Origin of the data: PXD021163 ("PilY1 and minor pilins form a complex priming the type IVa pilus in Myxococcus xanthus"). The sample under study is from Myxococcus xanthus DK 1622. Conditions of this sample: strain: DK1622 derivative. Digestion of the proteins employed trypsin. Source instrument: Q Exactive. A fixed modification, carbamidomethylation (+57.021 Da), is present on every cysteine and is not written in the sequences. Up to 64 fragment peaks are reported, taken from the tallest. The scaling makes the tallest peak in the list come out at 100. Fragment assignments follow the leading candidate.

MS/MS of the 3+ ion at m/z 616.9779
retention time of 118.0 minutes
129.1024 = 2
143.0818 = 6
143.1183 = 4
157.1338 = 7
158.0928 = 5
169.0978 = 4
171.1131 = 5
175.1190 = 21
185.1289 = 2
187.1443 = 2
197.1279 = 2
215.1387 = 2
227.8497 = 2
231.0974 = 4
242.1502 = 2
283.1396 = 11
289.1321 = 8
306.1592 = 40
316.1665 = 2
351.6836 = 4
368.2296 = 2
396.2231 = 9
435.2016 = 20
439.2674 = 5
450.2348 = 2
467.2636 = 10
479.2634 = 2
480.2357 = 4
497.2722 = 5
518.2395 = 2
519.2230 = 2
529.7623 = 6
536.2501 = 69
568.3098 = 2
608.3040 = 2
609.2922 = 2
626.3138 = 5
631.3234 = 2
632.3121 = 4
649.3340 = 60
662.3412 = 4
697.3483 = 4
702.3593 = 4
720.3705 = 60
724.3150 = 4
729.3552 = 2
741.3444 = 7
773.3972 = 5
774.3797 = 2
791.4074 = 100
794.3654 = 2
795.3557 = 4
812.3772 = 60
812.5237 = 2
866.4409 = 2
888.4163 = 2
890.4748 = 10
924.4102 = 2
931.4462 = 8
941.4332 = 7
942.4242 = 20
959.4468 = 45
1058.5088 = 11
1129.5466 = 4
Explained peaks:
175.1190	y1
306.1592	y2
435.2016	y3
536.2501	y4
649.3340	y5
720.3705	y6
791.4074	y7
890.4748	y8
169.0978	b2
467.2636	b5
568.3098	b6
697.3483	b7
812.3772	b8
959.4468	b9
1058.5088	b10
1129.5466	b11
158.0928	y1-NH3
289.1321	y2-NH3
518.2395	y4-H2O
519.2230	y4-NH3
631.3234	y5-H2O
632.3121	y5-NH3
316.1665	y5-H2O++
702.3593	y6-H2O
351.6836	y6-H2O++
773.3972	y7-H2O
774.3797	y7-NH3
450.2348	b5-NH3
794.3654	b8-H2O
795.3557	b8-NH3
941.4332	b9-H2O
942.4242	b9-NH3
439.2674	a5
931.4462	a9
143.0818	int. AA
143.1183	int. VA-CO
157.1338	int. AL-CO
171.1131	int. VA
185.1289	int. AL
187.1443	int. LT-CO
197.1279	int. LT-H2O
215.1387	int. LT
231.0974	int. TE
242.1502	int. VAA
283.1396	int. PAN
396.2231	int. PANL
497.2722	int. PANLT
626.3138	int. PANLTE
Proposed peptide: APANLTEDFVAALTEMR
P(correct): 99%
Precursor error: +1.7 ppm
Explained intensity: 93%
Cleavages seen: 13 of 16
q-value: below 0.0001
Source protein: Uncharacterized protein (MXAN_3517, Q1D6L2)
Observed mass: 1847.912 Da
Stretches of unproven order: A1-P2, A3-L5